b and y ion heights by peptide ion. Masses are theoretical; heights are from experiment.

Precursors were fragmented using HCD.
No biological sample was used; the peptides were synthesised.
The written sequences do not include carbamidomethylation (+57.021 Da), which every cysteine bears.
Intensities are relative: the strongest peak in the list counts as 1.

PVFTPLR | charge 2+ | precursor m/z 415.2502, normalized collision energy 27
ion at 175.119, 0.08 "y1+"
ion at 197.128, 0.30 "b2+"
ion at 344.197, 0.03 "b3+"
ion at 385.256, 0.11 "y3+"
ion at 445.245, 0.02 "b4+"
ion at 486.303, 0.16 "y4+"
ion at 633.372, 1.00 "y5+"
ion at 732.440, 0.29 "y6+"

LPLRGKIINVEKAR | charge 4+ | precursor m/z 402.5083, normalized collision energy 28
ion at 175.119, 0.01 "y1+"
ion at 246.156, 0.01 "y2+"
ion at 324.228, 0.01 "b3+"
ion at 333.227, 0.02 "b6++"
ion at 358.706, 0.02 "y6++"
ion at 389.769, 0.04 "b7++"
ion at 415.248, 0.02 "y7++"
ion at 466.296, 0.12 "y12+++"
ion at 471.790, 0.01 "y8++"
ion at 498.647, 1.00 "y13+++"
ion at 503.294, 0.06 "y4+"
ion at 602.362, 0.03 "y5+"
ion at 617.388, 0.02 "b11++"
ion at 665.446, 0.02 "b6+"
ion at 716.405, 0.05 "y6+"

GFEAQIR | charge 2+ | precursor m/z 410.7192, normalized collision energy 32
ion at 175.119, 0.41 "y1+"
ion at 205.097, 0.21 "b2+"
ion at 288.203, 0.11 "y2+"
ion at 334.140, 0.02 "b3+"
ion at 382.208, 0.03 "y6++"
ion at 416.262, 0.12 "y3+"
ion at 487.299, 0.59 "y4+"
ion at 616.341, 1.00 "y5+"

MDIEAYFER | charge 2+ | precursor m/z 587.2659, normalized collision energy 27
ion at 175.119, 0.07 "y1+"
ion at 247.075, 0.69 "b2+"
ion at 304.162, 0.05 "y2+"
ion at 360.159, 0.20 "b3+"
ion at 451.230, 0.17 "y3+"
ion at 464.232, 0.08 "y7++"
ion at 489.201, 0.08 "b4+"
ion at 560.238, 0.04 "b5+"
ion at 614.293, 0.39 "y4+"
ion at 685.330, 0.83 "y5+"
ion at 814.373, 1.00 "y6+"
ion at 927.457, 0.49 "y7+"
ion at 1042.484, 0.46 "y8+"

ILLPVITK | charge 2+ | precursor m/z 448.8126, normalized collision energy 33
ion at 147.113, 0.12 "y1+"
ion at 227.175, 0.73 "b2+"
ion at 248.160, 0.23 "y2+"
ion at 279.186, 0.13 "y5++"
ion at 335.729, 0.03 "y6++"
ion at 340.259, 0.02 "b3+"
ion at 361.245, 0.35 "y3+"
ion at 460.313, 0.07 "y4+"
ion at 536.381, 0.02 "b5+"
ion at 557.366, 1.00 "y5+"
ion at 670.450, 0.74 "y6+"
ion at 783.534, 0.23 "y7+"

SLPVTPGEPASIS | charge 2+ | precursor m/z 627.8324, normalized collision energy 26
ion at 106.050, 0.09 "y1+"
ion at 201.123, 0.32 "b2+"
ion at 219.134, 0.15 "y2+"
ion at 298.176, 0.61 "b3+"
ion at 306.166, 0.05 "y3+"
ion at 397.245, 0.17 "b4+"
ion at 474.256, 0.62 "y5+"
ion at 498.292, 0.30 "b5+"
ion at 757.373, 1.00 "y8+"
ion at 781.409, 0.32 "b8+"
ion at 858.420, 0.23 "y9+"
ion at 949.499, 0.10 "b10+"
ion at 957.489, 0.04 "y10+"
ion at 1036.531, 0.25 "b11+"
ion at 1054.542, 0.07 "y11+"

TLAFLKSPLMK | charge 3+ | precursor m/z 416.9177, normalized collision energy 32
ion at 147.113, 0.57 "y1+"
ion at 215.139, 0.48 "b2+"
ion at 244.649, 0.09 "y4++"
ion at 278.153, 0.55 "y2+"
ion at 286.176, 0.15 "b3+"
ion at 352.212, 0.09 "y6++"
ion at 391.237, 0.11 "y3+"
ion at 408.754, 0.24 "y7++"
ion at 433.245, 0.02 "b4+"
ion at 482.288, 0.40 "y8++"
ion at 488.290, 0.74 "y4+"
ion at 517.807, 0.65 "y9++"
ion at 574.349, 0.23 "y10++"
ion at 575.322, 1.00 "y5+"
ion at 703.417, 0.91 "y6+"
ion at 761.456, 0.02 "b7+"
ion at 816.501, 0.69 "y7+"
ion at 963.570, 0.14 "y8+"
ion at 1034.607, 0.05 "y9+"

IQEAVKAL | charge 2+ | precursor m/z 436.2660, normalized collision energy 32
ion at 132.102, 0.19 "y1+"
ion at 203.139, 0.16 "y2+"
ion at 242.150, 0.57 "b2+"
ion at 251.173, 0.05 "y5++"
ion at 331.234, 1.00 "y3+"
ion at 370.719, 0.53 "b7++"
ion at 379.724, 0.05 "y7++"
ion at 430.302, 0.24 "y4+"
ion at 442.230, 0.08 "b4+"
ion at 501.340, 0.25 "y5+"
ion at 541.298, 0.03 "b5+"
ion at 630.382, 0.47 "y6+"
ion at 740.430, 0.12 "b7+"
ion at 758.441, 0.16 "y7+"

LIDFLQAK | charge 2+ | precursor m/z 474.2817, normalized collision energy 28
ion at 147.113, 0.01 "y1+"
ion at 218.150, 0.04 "y2+"
ion at 227.175, 0.21 "b2+"
ion at 342.202, 0.06 "b3+"
ion at 346.208, 0.07 "y3+"
ion at 417.740, 0.01 "y7++"
ion at 459.293, 0.07 "y4+"
ion at 489.271, 0.01 "b4+"
ion at 606.361, 0.13 "y5+"
ion at 721.388, 1.00 "y6+"
ion at 834.472, 0.13 "y7+"

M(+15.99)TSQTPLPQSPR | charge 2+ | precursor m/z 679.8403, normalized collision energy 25
ion at 249.090, 0.26 "b2+"
ion at 272.172, 0.07 "y2+"
ion at 336.122, 0.05 "b3+"
ion at 359.204, 0.09 "y3+"
ion at 397.730, 0.02 "y7++"
ion at 448.253, 0.01 "y8++"
ion at 464.181, 0.10 "b4+"
ion at 487.262, 0.02 "y4+"
ion at 565.229, 0.30 "b5+"
ion at 584.315, 0.56 "y5+"
ion at 697.399, 0.03 "y6+"
ion at 775.365, 0.11 "b7+"
ion at 794.452, 1.00 "y7+"
ion at 895.500, 0.32 "y8+"
ion at 1000.477, 0.03 "b9+"
ion at 1023.558, 0.12 "y9+"
ion at 1087.509, 0.02 "b10+"
ion at 1110.590, 0.13 "y10+"
ion at 1211.638, 0.02 "y11+"

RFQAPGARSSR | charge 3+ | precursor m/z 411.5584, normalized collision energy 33
ion at 175.119, 0.66 "y1+"
ion at 216.621, 0.13 "b3++"
ion at 252.140, 0.02 "b4++"
ion at 262.151, 0.04 "y2+"
ion at 288.664, 0.03 "y5++"
ion at 304.177, 0.21 "b2+"
ion at 349.183, 0.23 "y3+"
ion at 365.701, 0.17 "y7++"
ion at 401.220, 0.19 "y8++"
ion at 432.235, 0.47 "b3+"
ion at 442.746, 0.06 "b8++"
ion at 465.249, 0.29 "y9++"
ion at 503.272, 0.60 "b4+"
ion at 529.778, 0.11 "b10++"
ion at 538.783, 1.00 "y10++"
ion at 657.347, 0.13 "b6+"
ion at 728.384, 0.05 "b7+"
ion at 730.395, 0.05 "y7+"
ion at 801.433, 0.03 "y8+"

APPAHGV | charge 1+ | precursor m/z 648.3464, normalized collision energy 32
ion at 169.097, 0.41 "b2+"
ion at 266.150, 0.22 "b3+"
ion at 312.167, 1.00 "y3+"
ion at 337.187, 0.19 "b4+"
ion at 474.246, 0.54 "b5+"
ion at 480.257, 0.49 "y5+"
ion at 531.267, 0.34 "b6+"
ion at 577.309, 0.89 "y6+"

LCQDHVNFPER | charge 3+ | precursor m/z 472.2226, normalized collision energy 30
ion at 175.119, 0.18 "y1+"
ion at 201.111, 0.02 "y3++"
ion at 274.122, 0.13 "b2+"
ion at 304.162, 0.01 "y2+"
ion at 327.637, 0.06 "b5++"
ion at 401.214, 0.40 "y3+"
ion at 434.193, 0.03 "b7++"
ion at 449.730, 0.19 "y7++"
ion at 507.244, 0.10 "y8++"
ion at 517.208, 0.01 "b4+"
ion at 548.283, 0.23 "y4+"
ion at 571.273, 0.13 "y9++"
ion at 651.288, 1.00 "y10++"
ion at 654.266, 0.09 "b5+"
ion at 662.326, 0.58 "y5+"
ion at 753.335, 0.01 "b6+"
ion at 761.394, 0.29 "y6+"
ion at 867.378, 0.04 "b7+"
ion at 898.453, 0.14 "y7+"
ion at 1013.480, 0.11 "y8+"

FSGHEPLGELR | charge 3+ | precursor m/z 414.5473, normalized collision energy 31
ion at 175.119, 0.13 "y1+"
ion at 235.108, 0.03 "b2+"
ion at 279.619, 0.02 "b5++"
ion at 288.203, 0.37 "y2+"
ion at 328.145, 0.02 "b6++"
ion at 342.706, 0.04 "y6++"
ion at 417.246, 0.04 "y3+"
ion at 429.188, 0.06 "b4+"
ion at 474.267, 0.59 "y4+"
ion at 475.756, 0.08 "y8++"
ion at 504.267, 0.03 "y9++"
ion at 547.783, 0.12 "y10++"
ion at 558.231, 0.09 "b5+"
ion at 587.351, 0.15 "y5+"
ion at 655.283, 0.05 "b6+"
ion at 684.404, 1.00 "y6+"
ion at 813.446, 0.27 "y7+"